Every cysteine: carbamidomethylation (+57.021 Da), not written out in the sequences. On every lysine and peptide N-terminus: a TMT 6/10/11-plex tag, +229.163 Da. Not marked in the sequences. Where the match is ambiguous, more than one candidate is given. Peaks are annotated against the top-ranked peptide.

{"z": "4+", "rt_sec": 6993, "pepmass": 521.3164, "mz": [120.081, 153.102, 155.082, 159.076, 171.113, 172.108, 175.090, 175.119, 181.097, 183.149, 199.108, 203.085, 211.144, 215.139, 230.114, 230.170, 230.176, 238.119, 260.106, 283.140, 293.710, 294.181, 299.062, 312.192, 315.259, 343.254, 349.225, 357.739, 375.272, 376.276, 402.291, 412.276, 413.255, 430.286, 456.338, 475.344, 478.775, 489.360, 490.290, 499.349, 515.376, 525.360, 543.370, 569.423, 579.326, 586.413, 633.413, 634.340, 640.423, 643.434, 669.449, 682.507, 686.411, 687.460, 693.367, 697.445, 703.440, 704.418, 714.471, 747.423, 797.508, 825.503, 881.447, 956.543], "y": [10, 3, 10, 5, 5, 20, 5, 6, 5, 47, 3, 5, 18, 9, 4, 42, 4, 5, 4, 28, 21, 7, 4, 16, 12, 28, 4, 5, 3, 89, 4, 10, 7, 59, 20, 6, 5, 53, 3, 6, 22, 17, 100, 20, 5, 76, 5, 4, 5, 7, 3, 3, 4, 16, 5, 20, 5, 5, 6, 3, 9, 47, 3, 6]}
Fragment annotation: y1 +K at 376.276, y2 +L at 489.360, y3 +P at 586.413, y3²⁺ at 293.710, y4 +T at 687.460, b1 +I at 343.254, b2 +S at 430.286, b3 +L at 543.370, b4 +P at 640.423, b5 +G at 697.445, b6 +Q at 825.503, b7 +M at 956.543, y4-H2O at 669.449, b2-H2O at 412.276, b3-H2O at 525.360, a1 at 315.259, a2 at 402.291, a3 at 515.376, a6 at 797.508, internal PG at 155.082, internal GT at 159.076, internal TP-CO at 171.113, internal MA-CO at 175.090, internal TP-H2O at 181.097, internal LP-CO at 183.149, internal TP at 199.108, internal MA at 203.085, internal LP at 211.144, internal IT at 215.139, internal AGT at 230.114, internal QM at 260.106, internal PGQ at 283.140, internal TPI-H2O at 294.181, internal TPI at 312.192, cleaved tag at 230.170
Putative peptide: ISLPGQMAGTPITPLK (99%)
Theoretical neutral mass: 2081.2324 Da
Bonds covered: 11 of 15
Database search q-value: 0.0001
Species: Homo sapiens
Residues the ladder does not order: A8-I12

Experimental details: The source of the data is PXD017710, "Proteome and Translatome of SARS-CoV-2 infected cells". Sample organism: Homo sapiens. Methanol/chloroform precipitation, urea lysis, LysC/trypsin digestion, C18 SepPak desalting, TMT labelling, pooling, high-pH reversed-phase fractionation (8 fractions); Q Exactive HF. The sample: run type: fraction series; material: cells; fraction: 8. Digest: trypsin. Acquisition: HCD on Q Exactive HF.